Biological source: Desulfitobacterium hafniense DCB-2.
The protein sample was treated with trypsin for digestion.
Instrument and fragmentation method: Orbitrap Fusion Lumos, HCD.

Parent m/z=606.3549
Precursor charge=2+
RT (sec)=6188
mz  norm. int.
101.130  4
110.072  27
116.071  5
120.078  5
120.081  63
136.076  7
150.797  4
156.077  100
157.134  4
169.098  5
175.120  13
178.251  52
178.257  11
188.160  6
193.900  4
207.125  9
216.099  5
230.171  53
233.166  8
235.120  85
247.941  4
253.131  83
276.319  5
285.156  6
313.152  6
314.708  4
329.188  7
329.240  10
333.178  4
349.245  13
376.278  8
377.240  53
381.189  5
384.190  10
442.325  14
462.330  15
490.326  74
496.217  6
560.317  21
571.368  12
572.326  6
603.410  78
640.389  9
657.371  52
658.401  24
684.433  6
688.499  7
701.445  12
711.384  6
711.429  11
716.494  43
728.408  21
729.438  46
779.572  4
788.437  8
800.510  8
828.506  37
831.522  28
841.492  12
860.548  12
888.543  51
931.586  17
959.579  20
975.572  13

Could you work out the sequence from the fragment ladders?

The precursor at m/z 606.3549, charge 2+, has a neutral mass of 1210.695 Da.

The y ladder begins at 19.018 (water plus a proton) and is read from the C-terminus:
y1 156.077: +137.059 = H
y2 253.131: +97.054 = P
y? 381.189: +128.058 = a gap that fits Q, or A + G (order open)
y? 496.217: +115.028 = D
MH+ minus the last y ion: 715.49 = residues left unassigned

b ions read from the N-terminal end; the starting point is a proton (1.007):
b1 377.240: +376.233 = F with the terminal +229.16
b2 490.326: +113.086 = L/I
b3 603.410: +113.084 = L/I
b4 716.494: +113.084 = L/I
b5 831.522: +115.028 = D
b6 888.543: +57.021 = G
b7 959.579: +71.036 = A
Interval from the last b ion to the full peptide (MH+ less H2O): 234.11 = a gap that fits A + Y, or F + S, or H + P (order open)

The assignment is [TMT6plex]-FILLDGAPH, and calculation gives its mass as 1210.691 Da. The masses do not tell L from I, so that choice is not read from the ladders.

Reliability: 99%
Peak annotations: 156.077 y1+, 235.120 y2-H2O+, 253.131 y2+, 603.410 b3+, 490.326 b2+, 120.081 immonium F, 377.240 b1+, 230.171 intact tag, 888.543 b6+, 716.494 b4+, 831.522 b5+, 110.072 immonium H, 959.579 b7+, 931.586 a7+, 462.330 a2+, 349.245 a1+, 860.548 a6+, 688.499 a4+, 496.217 y5+, 381.189 y4+, 169.098 int(AP)